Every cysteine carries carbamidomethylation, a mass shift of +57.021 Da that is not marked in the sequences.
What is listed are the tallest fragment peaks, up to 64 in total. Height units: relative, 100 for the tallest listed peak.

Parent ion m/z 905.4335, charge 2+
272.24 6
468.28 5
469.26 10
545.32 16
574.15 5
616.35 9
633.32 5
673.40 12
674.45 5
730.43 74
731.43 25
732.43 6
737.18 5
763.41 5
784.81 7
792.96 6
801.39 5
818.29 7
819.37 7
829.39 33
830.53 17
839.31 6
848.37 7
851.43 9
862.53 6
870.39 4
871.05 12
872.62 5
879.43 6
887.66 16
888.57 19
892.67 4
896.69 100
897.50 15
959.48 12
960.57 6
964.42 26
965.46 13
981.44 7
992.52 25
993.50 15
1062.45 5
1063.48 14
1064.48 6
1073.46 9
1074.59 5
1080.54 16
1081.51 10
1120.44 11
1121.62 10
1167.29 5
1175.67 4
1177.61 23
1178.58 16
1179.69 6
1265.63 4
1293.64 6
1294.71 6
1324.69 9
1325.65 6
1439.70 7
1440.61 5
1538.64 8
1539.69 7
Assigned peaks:
mz,ion
272.24,y2
468.28,b4-H2O
469.26,b4-NH3
545.32,y4
616.35,b5-NH3
633.32,b5
673.40,y5
674.45,y5 isotope
730.43,y6
731.43,y6 isotope
784.81,y13++
801.39,b7-NH3
818.29,b7
829.39,y7
830.53,y7 isotope
896.69,parent-H2O++
964.42,b8-NH3
965.46,b8-NH3 isotope
981.44,b8
992.52,y8
993.50,y8 isotope
1062.45,b9-H2O
1063.48,b9-NH3
1064.48,b9-NH3 isotope
1080.54,b9
1081.51,b9 isotope
1120.44,y9 or b10-NH3
1177.61,y10
1178.58,y10 isotope
1265.63,b11
1324.69,y11
1325.65,y11 isotope
1439.70,y12
1440.61,y12 isotope
1538.64,b13
1539.69,b13 isotope
Best candidate: QLEDFGQYVGQCLPR
Posterior probability: 0.99
Mods: only the fixed ones | Mass error: +0.5 ppm | Share of listed intensity explained: 73% | Bond coverage: 10 of 14

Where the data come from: Sample from Magallana gigas. Sample conditions: material: gill mitochondria; extract: phosphoprotein-enriched mitochondrial proteins. Protein digestion was performed with trypsin. MS2 resolution: low (0.5 m/z tolerance).